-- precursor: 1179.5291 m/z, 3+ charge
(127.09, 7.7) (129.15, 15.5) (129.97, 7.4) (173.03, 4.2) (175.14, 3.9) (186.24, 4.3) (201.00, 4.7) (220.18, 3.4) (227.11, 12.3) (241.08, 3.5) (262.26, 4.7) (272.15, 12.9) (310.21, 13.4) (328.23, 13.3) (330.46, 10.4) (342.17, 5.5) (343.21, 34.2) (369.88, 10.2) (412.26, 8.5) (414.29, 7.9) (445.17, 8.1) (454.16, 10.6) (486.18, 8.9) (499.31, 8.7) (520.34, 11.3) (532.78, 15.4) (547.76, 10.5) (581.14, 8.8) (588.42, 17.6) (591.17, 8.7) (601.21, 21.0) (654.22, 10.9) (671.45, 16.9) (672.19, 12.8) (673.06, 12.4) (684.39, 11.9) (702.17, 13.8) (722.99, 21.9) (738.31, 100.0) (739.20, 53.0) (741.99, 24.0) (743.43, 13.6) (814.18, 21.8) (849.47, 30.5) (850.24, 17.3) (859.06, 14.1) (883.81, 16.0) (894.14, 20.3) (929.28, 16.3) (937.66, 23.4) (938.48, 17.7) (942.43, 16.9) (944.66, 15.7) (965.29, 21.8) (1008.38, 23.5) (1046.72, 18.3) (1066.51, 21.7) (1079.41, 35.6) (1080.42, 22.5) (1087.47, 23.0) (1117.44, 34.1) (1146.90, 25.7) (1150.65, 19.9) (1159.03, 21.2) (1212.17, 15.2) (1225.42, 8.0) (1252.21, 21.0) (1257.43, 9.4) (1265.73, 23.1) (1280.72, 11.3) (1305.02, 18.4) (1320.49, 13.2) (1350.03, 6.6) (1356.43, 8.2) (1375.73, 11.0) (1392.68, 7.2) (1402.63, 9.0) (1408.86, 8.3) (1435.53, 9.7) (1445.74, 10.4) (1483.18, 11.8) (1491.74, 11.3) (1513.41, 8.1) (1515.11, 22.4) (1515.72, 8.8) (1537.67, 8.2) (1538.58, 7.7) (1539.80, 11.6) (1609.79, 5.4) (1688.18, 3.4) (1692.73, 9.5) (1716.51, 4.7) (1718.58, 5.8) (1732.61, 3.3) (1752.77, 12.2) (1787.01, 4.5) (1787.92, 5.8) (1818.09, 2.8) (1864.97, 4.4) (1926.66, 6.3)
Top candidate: AEESNKAEEQ(+0.98)PETAAEAAAAEEEAAAAQPETTYK
Confidence: moderate
Lower-ranked matches: AEESN(+0.98)KAEEQPETAAEAAAAEEEAAAAQPETTYK (very low)
The doubt is over which residue is modified.
Measured neutral mass: 3535.565 Da
Ions assigned (first sequence):
ion	m/z
y2	310.21
y6	738.31
y6(2+)	369.88
y8	937.66
y9	1008.38
y10	1079.41
y11	1150.65
y13	1408.86
y14	1537.67
b2	201.00
b6(2+)	330.46
b10	1117.44
b12(2+)	672.19
b13(2+)	722.99
b14	1515.72
b17(2+)	894.14
b18(2+)	929.28
b19(2+)	965.29
b30(2+)	1513.41
y1-H2O	129.15
a2	173.03
b16-H2O(2+) or y7-NH3	849.47
y6 isotope	739.20
y8 isotope	938.48
y10 isotope	1080.42
y14 isotope	1538.58

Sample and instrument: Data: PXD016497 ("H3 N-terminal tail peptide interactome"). Sample: Xenopus laevis. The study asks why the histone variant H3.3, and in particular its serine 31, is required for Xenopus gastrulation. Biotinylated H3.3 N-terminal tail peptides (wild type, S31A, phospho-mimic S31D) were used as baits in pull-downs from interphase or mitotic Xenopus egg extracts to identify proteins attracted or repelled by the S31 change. Sample conditions: material: egg extract; extract: biotinylated H3.3 N-terminal tail peptide pull-down, streptavidin beads. Digested with trypsin. Instrument and fragmentation method: Orbitrap Fusion, HCD. Low-resolution MS/MS; allow 0.5 m/z on fragment masses.